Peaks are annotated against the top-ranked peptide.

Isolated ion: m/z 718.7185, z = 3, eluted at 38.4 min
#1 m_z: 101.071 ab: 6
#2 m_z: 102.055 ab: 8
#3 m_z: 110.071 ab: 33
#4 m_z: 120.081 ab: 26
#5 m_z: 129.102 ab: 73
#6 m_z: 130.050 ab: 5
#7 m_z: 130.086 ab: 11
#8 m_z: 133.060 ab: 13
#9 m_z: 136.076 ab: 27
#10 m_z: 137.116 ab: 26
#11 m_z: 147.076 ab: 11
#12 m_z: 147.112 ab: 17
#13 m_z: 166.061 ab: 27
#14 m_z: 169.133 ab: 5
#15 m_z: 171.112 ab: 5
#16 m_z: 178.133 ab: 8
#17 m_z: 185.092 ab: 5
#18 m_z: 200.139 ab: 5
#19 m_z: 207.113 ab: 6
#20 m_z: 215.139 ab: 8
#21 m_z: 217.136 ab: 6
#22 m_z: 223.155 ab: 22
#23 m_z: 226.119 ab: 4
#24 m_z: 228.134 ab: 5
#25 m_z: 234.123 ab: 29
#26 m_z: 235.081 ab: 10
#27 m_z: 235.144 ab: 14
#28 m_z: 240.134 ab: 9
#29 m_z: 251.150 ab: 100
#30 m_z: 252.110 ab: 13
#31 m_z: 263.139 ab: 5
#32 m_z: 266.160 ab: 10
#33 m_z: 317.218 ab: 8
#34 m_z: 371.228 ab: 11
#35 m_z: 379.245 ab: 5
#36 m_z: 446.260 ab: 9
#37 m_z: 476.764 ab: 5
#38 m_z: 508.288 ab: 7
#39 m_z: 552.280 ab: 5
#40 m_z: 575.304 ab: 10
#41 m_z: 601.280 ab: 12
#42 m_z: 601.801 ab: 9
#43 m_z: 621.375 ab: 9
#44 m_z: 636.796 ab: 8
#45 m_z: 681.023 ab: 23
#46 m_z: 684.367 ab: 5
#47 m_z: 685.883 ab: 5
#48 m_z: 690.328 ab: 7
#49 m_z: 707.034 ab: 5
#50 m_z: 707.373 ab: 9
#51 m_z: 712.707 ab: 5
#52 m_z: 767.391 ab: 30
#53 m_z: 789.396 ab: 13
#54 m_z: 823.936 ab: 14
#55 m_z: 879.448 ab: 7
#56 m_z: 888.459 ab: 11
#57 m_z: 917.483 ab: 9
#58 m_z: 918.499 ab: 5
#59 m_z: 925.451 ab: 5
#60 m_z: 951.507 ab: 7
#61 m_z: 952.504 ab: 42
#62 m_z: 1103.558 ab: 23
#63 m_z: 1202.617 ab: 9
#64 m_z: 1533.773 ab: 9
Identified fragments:
147.11	y1
317.22	y3
446.26	y4
575.30	y5
690.33	y6
789.40	y7
917.48	y8
1103.56	y10
552.28	y10(2+)
1202.62	y11
1533.77	y14
767.39	y14(2+)
823.94	y15(2+)
888.46	y16(2+)
952.50	y17(2+)
681.02	y18(3+)
251.15	b2
379.25	b3
508.29	b4
621.38	b5
476.76	b8(2+)
129.10	y1-H2O
130.09	y1-NH3
879.45	y16-H2O(2+)
223.16	a2
712.71	p-H2O(3+)
171.11	int. GL
185.09	int. PS
266.16	int. HK
371.23	int. KEL
102.06	immonium E
110.07	immonium H
120.08	immonium F
Best hit: LHKELPSFVGEKVDEEGLK
Match probability: 99%
Alternatives: none found
Calculated monoisotopic mass: 2153.1368 Da
Matched intensity: 65%
Bond coverage: 14 of 18
Source protein: Protein S100-A2 (S100A2, P29034)
Species: Homo sapiens
Neutral mass: 2153.134 Da
Residues the ladder does not order: P6-F8, G10-E11, G17-L18

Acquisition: The sample was obtained from Homo sapiens. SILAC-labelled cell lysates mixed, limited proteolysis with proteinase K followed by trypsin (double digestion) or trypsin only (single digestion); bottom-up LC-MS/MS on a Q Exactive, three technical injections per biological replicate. The sample: material: cell lysate; method: SILAC, Q Exactive; silac pair: MCF-10A vs MCF-7. The experiment used HCD for fragmentation.